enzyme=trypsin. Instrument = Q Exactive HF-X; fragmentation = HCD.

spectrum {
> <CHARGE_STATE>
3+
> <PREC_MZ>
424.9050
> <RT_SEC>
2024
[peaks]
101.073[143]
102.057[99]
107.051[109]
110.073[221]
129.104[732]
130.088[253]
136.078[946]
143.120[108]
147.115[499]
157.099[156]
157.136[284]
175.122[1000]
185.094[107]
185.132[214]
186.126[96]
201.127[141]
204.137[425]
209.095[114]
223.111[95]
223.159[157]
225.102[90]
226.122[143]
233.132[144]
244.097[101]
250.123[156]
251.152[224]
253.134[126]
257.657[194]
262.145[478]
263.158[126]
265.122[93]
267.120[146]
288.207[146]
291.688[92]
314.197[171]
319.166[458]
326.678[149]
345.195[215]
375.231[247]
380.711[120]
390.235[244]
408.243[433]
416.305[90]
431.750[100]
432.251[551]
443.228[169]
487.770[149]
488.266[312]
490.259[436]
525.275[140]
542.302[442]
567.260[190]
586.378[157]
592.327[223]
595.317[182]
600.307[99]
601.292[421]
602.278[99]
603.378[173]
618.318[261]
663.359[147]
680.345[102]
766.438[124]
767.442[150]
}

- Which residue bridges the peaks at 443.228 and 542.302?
  It works out to 99.074, which fits valine (V) (residue mass 99.068).

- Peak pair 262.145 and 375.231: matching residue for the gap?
  The spacing comes out at 113.086. That corresponds to leucine or isoleucine (L/I), residue mass 113.084.

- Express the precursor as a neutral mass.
  With 1.00728 as the proton mass, (m/z − 1.00728) × 3 = 1271.693 Da.

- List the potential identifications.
  1) ANKEVLQDIDK - 0.99

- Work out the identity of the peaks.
  101.07 imm(Q), 102.06 imm(E), 129.10 y1-H2O, 130.09 y1-NH3, 147.12 y1, 262.15 y2, 375.23 y3, 443.23 b4, 490.26 y4, 525.28 b5-NH3, 542.30 b5, 592.33 y10-H2O++, 600.31 y5-H2O, 601.29 y5-NH3, 618.32 y5

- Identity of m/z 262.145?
  The peak at m/z 262.145 comes from y2, that is, the last 2 residues (DK), charge 1+.